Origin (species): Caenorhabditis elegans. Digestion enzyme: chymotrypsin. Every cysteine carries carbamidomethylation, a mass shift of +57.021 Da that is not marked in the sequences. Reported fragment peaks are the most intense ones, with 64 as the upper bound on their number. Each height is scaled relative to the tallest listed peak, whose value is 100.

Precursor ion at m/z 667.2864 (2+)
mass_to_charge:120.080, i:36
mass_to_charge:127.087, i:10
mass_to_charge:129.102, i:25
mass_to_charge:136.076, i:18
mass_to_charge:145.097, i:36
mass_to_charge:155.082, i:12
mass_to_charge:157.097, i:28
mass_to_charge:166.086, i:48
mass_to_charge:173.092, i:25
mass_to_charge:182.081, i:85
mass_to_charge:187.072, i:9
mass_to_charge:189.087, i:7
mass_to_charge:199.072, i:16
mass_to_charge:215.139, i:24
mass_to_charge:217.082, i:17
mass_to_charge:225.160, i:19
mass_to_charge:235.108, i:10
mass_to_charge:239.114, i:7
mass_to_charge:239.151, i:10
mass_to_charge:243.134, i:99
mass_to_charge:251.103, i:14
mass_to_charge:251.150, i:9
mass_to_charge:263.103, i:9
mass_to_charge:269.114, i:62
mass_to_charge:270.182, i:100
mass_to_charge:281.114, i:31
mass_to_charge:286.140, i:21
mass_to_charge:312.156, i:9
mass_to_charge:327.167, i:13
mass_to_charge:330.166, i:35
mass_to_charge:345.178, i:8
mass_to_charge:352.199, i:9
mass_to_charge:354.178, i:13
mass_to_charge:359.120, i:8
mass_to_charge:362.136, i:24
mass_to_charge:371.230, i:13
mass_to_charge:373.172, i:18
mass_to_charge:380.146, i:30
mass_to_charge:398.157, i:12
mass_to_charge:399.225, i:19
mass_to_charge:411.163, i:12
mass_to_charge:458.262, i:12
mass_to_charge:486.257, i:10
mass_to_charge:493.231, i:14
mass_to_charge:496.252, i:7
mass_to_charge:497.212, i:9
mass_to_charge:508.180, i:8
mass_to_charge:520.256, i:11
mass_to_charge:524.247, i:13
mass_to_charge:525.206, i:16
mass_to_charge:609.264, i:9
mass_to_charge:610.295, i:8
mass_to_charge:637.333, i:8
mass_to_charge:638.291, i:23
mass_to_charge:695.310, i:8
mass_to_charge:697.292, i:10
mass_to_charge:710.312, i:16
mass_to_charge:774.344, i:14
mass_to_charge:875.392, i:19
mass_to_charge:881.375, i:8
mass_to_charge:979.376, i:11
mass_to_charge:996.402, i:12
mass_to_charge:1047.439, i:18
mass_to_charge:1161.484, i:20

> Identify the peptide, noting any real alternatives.
ATNGDTHLGGEDF (99%)

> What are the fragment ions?
120.080 imm F
145.097 a2+
155.082 b2-H2O+
166.086 y1+
173.092 b2+
263.103 y2-H2O+
281.114 y2+
352.199 internal THL
359.120 internal GGED
411.163 internal GDTH
697.292 b7+
774.344 y7+
875.392 y8+
1047.439 y10+
1161.484 y11+